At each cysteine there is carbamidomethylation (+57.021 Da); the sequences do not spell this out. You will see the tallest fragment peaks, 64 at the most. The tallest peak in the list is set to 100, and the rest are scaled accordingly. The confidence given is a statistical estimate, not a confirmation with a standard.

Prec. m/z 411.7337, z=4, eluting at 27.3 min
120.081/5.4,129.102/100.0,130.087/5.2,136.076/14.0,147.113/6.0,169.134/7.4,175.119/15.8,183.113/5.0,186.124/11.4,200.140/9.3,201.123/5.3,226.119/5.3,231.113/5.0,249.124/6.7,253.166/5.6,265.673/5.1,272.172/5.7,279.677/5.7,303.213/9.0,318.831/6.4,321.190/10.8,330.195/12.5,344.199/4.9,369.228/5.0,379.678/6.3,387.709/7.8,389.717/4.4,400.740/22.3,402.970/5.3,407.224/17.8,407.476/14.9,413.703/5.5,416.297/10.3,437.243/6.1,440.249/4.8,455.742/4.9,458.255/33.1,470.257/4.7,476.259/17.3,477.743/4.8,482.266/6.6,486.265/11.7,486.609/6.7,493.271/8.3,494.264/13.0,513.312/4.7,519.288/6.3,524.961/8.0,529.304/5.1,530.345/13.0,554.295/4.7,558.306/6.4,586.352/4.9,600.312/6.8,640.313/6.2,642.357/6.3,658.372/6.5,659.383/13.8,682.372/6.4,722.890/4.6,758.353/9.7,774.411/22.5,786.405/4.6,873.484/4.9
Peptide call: AKESLKNVDENIRK (99%)
Modifications: none | Formula: C69H122N22O24 | Matched intensity: 54% | Protein match: Pinin (PNN, Q9H307) | Position in protein: 15-28 | Species: Homo sapiens | Neutral mass: 1642.906 Da | Order not fixed by the main ion series: S4-L5
Assigned peaks:
m/z 147.113: y1
m/z 303.213: y2
m/z 416.297: y3
m/z 530.345: y4
m/z 265.673: y4²⁺
m/z 659.383: y5
m/z 330.195: y5²⁺
m/z 774.411: y6
m/z 387.709: y6²⁺
m/z 873.484: y7
m/z 437.243: y7²⁺
m/z 494.264: y8²⁺
m/z 558.306: y9²⁺
m/z 658.372: y11²⁺
m/z 722.890: y12²⁺
m/z 482.266: y12³⁺
m/z 524.961: y13³⁺
m/z 200.140: b2
m/z 529.304: b5
m/z 493.271: b9²⁺
m/z 129.102: y1-H2O
m/z 130.087: y1-NH3
m/z 513.312: y4-NH3
m/z 642.357: y5-NH3
m/z 321.190: y5-H2O²⁺
m/z 183.113: b2-NH3
m/z 407.224: precursor-H2O⁴⁺
m/z 407.476: precursor-NH3⁴⁺

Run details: The sample is from Homo sapiens. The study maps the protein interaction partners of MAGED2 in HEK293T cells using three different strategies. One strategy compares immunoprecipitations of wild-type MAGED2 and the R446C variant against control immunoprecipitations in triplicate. Sample details: strain: HEK293T; material: cells. The protein sample was treated with trypsin for digestion. The data were collected using HCD fragmentation.